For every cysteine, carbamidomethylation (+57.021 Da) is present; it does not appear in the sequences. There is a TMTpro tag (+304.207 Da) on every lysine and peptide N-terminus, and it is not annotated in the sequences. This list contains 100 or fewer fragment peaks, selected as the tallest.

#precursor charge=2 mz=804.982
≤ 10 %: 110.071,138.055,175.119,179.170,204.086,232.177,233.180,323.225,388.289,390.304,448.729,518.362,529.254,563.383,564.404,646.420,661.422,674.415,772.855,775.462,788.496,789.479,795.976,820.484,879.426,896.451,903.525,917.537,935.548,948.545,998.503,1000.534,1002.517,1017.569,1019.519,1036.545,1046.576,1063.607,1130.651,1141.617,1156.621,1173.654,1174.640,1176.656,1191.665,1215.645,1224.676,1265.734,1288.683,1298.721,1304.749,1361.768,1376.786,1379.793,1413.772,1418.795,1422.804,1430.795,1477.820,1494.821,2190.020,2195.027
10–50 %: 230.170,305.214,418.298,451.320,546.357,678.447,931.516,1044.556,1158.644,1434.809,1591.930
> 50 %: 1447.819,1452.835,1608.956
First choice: LQQEQNLK
Match confidence: 99%
Competing matches: none
Chemical formula: C58[13C]14H123N15[15N]4O21
Intensity explained: 49%
Taxon: Rattus norvegicus
Annotation: 1608.956: parent, 451.320: y1, 418.298: b1, 546.357: b2, 1158.644: b7, 678.447: y3, 305.214: cleaved tag, 931.516: b5, 1191.665: y7, 935.548: y5, 674.415: b3, 564.404: y2, 1063.607: y6, 390.304: a1, 1174.640: y7-NH3, 789.479: y4-NH3, 1046.576: y6-NH3, 1130.651: a7, 795.976: parent-H2O^2, 646.420: a3, 1173.654: y7-H2O, 903.525: a5, 917.537: y5-H2O, 518.362: a2, 1141.617: b7-NH3, 788.496: y4-H2O, 661.422: y3-NH3

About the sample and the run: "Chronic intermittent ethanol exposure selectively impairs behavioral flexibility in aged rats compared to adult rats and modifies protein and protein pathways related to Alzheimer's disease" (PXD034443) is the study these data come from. Sample from Rattus norvegicus. Proteins were subjected to digestion with trypsin. These spectra were measured on Q Exactive HF.